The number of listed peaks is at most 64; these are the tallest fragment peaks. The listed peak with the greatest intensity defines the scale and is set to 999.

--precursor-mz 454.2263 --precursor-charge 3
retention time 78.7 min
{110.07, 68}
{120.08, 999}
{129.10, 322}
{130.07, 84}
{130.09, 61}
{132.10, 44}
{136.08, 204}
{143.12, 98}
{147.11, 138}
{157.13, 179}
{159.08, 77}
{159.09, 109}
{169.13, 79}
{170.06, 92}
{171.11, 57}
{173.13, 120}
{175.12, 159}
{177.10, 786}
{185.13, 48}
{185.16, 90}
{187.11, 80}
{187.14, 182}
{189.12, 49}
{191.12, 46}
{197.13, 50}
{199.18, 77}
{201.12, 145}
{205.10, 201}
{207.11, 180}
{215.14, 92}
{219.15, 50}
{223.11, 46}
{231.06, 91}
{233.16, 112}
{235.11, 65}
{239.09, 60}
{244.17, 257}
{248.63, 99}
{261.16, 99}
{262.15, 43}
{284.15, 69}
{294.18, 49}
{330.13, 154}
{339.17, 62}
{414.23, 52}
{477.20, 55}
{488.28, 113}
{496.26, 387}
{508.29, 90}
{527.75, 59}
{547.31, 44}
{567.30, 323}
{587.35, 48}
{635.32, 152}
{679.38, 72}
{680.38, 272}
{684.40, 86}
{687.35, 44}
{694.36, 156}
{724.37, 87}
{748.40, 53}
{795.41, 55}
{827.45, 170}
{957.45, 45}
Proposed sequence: GFDDVFLAPHSR
Confidence: 99%
Alternatives: nothing close
Modifications: none; Formula: C62H89N17O18; Calculated mass: 1359.6571 Da; Mass error: -0.1 ppm; Intensity explained: 51%; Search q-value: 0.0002; Order taken from the database: G1-F2, D3-V5, P9-H10
Annotated peaks: 175.12: y1, 262.15: y2, 496.26: y4, 248.63: y4^2+, 567.30: y5, 284.15: y5^2+, 680.38: y6, 827.45: y7, 414.23: y7^2+, 205.10: b2, 177.10: a2, 157.13: int(LA-CO), 185.13: int(LA), 231.06: int(DD), 233.16: int(FL-CO), 261.16: int(FL), 330.13: int(DDV), 477.20: int(FDDV), 110.07: immonium H, 120.08: immonium F

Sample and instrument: Proteins were subjected to digestion with trypsin.